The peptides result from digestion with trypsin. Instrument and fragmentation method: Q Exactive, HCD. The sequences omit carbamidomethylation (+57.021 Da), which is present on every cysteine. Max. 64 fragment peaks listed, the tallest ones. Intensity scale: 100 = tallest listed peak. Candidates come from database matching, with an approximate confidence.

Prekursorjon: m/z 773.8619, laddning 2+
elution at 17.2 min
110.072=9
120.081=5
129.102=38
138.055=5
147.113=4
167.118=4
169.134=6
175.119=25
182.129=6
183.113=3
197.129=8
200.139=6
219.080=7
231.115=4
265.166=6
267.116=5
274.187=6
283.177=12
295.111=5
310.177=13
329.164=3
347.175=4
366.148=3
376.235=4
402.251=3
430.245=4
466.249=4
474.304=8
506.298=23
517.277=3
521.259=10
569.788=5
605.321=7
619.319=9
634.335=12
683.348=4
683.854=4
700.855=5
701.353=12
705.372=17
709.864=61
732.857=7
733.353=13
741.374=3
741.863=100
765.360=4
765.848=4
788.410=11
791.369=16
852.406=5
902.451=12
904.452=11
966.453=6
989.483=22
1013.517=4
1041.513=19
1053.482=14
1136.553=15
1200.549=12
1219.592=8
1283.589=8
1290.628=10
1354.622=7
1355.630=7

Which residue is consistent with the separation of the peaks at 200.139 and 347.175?
Gap of 147.036 observed, consistent with residue mass 147.035 for methionine (M) with oxidation.

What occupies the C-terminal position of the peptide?
R (arginine).

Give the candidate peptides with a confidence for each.
KAM(ox)FSNM(ox)ACSLVR (very high)

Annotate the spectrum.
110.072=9 ?
120.081=5 imm. F
129.102=38 ?
138.055=5 ?
147.113=4 ?
167.118=4 ?
169.134=6 ?
175.119=25 y1
182.129=6 b2-H2O
183.113=3 b2-NH3
197.129=8 ?
200.139=6 b2
219.080=7 ?
231.115=4 ?
265.166=6 ?
267.116=5 ?
274.187=6 y2
283.177=12 b3-CH4SO
295.111=5 ?
310.177=13 ?
329.164=3 b3-H2O
347.175=4 b3
366.148=3 int AM(ox)F
376.235=4 ?
402.251=3 ?
430.245=4 b4-CH4SO
466.249=4 ?
474.304=8 y4
506.298=23 ?
517.277=3 b5-CH4SO
521.259=10 ?
569.788=5 ?
605.321=7 ?
619.319=9 ?
634.335=12 y5
683.348=4 ?
683.854=4 ?
700.855=5 ?
701.353=12 ?
705.372=17 y6
709.864=61 ?
732.857=7 ?
733.353=13 ?
741.374=3 ?
741.863=100 precursor-CH4SO(2+)
765.360=4 ?
765.848=4 ?
788.410=11 y7-CH4SO
791.369=16 ?
852.406=5 y7
902.451=12 y8-CH4SO
904.452=11 ?
966.453=6 y8
989.483=22 y9-CH4SO
1013.517=4 ?
1041.513=19 ?
1053.482=14 y9
1136.553=15 y10-CH4SO
1200.549=12 y10
1219.592=8 ?
1283.589=8 y11-CH4SO
1290.628=10 ?
1354.622=7 y12-CH4SO
1355.630=7 y12-CH4SO 13C

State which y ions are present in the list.
y1, y2, y4, y5, y6, y7, y8, y9 and y10.

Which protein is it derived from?
Large ribosomal subunit protein bL17 (rplQ, B6EPV0), residues 18 to 30.